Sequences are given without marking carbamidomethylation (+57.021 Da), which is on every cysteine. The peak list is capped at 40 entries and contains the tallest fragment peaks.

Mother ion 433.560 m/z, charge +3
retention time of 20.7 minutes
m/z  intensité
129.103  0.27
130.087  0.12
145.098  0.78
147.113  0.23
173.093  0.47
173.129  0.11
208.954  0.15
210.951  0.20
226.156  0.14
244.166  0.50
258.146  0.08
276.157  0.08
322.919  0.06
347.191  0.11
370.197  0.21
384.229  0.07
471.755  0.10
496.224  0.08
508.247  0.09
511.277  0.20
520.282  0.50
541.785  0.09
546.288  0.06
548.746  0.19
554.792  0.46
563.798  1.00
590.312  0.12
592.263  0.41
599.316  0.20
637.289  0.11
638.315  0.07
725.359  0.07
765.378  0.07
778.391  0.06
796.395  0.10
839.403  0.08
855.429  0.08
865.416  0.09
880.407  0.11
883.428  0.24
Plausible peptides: {"TASPTRGPEGTPK": "high"}
Modifications: none
Chemical formula: C54H91N17O20
Explained intensity: 65%
Protein: Complement component C1q receptor (CD93, Q9NPY3)
Position in protein: 499-511
Species: Homo sapiens
Residues whose order the peaks leave open: T5-T11
Interpreted peaks:
129.10 → y(1)-H2O
130.09 → y(1)-NH3
145.10 → a(2)
147.11 → y(1)
173.09 → b(2)
226.16 → y(2)-H2O
244.17 → y(2)
347.19 → y(10)³⁺
384.23 → y(4)-H2O
471.76 → y(9)²⁺
511.28 → y(10)-H2O²⁺
520.28 → y(10)²⁺
554.79 → y(11)-H2O²⁺
563.80 → y(11)²⁺
590.31 → y(12)-H2O²⁺
599.32 → y(12)²⁺

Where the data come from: Sample origin: Homo sapiens. Fragmented by HCD.